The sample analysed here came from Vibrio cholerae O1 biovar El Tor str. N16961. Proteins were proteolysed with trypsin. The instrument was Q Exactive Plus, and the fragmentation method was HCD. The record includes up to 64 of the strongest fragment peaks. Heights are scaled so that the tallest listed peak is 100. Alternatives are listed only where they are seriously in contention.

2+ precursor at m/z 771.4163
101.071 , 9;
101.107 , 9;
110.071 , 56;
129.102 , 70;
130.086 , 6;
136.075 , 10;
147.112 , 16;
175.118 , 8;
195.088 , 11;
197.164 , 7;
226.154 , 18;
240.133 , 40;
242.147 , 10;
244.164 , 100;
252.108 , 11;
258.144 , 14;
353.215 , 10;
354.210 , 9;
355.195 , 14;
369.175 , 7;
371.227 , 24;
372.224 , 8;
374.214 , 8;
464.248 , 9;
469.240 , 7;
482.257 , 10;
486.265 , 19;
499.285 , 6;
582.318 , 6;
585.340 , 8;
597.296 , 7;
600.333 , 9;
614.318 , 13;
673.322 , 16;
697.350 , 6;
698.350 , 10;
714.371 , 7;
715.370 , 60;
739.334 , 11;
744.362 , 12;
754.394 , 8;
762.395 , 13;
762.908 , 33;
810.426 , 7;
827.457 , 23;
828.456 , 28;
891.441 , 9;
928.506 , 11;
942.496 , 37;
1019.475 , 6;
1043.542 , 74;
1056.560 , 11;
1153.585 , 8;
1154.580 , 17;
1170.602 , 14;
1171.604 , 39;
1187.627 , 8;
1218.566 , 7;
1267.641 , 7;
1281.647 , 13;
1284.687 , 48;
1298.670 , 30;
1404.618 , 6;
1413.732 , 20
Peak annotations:
mz,ion
147.112,y1 +K
244.164,y2 +P
372.224,y3 +Q
486.265,y4 +N
614.318,y5 +Q
715.370,y6 +T
828.456,y7 +I
942.496,y8 +N
1043.542,y9 +T
1171.604,y10 +Q
1284.687,y11 +L
1413.732,y12 +E
258.144,b2 +KE
371.227,b3 +L
499.285,b4 +Q
600.333,b5 +T
714.371,b6 +N
827.457,b7 +I
928.506,b8 +T
1056.560,b9 +Q
1170.602,b10 +N
1298.670,b11 +Q
129.102,y1-H2O
130.086,y1-NH3
226.154,y2-H2O
354.210,y3-H2O
355.195,y3-NH3
469.240,y4-NH3
597.296,y5-NH3
698.350,y6-NH3
1154.580,y10-NH3
240.133,b2-H2O
353.215,b3-H2O
482.257,b4-NH3
582.318,b5-H2O
697.350,b6-NH3
810.426,b7-NH3
1153.585,b10-NH3
1281.647,b11-NH3
101.107,a1
762.908,p-NH3²⁺
242.147,int LQ
101.071,Imm-Q
Hits:
1) KELQTNITQNQPK (99%)
Theoretical neutral mass: 1540.8209 Da; Precursor error: -1.9 ppm; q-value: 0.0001; Protein: Chemotaxis protein CheX (VC_1197, Q9KSQ9); Protein positions: 125-137; Protein's organism: Vibrio cholerae; Measured neutral mass: 1540.818 Da; Order not fixed by the main ion series: none